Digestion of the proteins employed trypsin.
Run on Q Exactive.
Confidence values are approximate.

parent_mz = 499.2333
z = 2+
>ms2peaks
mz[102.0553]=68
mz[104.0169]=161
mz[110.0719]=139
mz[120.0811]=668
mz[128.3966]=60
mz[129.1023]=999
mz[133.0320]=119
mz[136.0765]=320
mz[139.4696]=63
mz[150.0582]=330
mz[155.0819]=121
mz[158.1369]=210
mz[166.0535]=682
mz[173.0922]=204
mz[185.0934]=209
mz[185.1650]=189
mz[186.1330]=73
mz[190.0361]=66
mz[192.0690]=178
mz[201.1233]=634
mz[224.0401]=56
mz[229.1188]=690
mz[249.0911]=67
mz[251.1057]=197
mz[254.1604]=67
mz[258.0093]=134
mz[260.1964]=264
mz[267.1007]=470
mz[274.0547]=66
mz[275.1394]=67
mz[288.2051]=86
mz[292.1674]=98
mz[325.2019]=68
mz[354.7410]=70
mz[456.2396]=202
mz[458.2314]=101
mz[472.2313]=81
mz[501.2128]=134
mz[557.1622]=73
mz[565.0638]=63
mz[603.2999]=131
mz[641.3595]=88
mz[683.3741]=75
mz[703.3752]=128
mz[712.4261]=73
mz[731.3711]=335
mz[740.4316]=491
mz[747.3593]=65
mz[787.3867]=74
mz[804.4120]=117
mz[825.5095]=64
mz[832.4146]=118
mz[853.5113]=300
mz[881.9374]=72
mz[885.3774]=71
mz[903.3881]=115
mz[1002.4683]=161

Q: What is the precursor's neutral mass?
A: In daltons, 996.452, from (m/z − 1.00728) × 2.

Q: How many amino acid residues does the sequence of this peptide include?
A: Length: 8 residues.

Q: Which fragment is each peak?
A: y1 166.0535, imm(F) 120.0811, y2 267.1007, b6 731.3711, b4 456.2396, b5 603.2999, a6 703.3752, b7 832.4146, b3 325.2019, y1-CH4SO 102.0553, y2-H2O 249.0911, b2 254.1604

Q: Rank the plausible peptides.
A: RPAMFQTM(+15.99) (99%)

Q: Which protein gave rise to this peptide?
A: Aspartate--tRNA(Asp/Asn) ligase (aspS, O32038), residues 137 to 144.

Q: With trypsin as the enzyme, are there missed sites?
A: No, none.

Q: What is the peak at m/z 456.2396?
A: The ion observed at m/z 456.2396 is b4. It represents the first 4 residues (RPAM), charge 1+.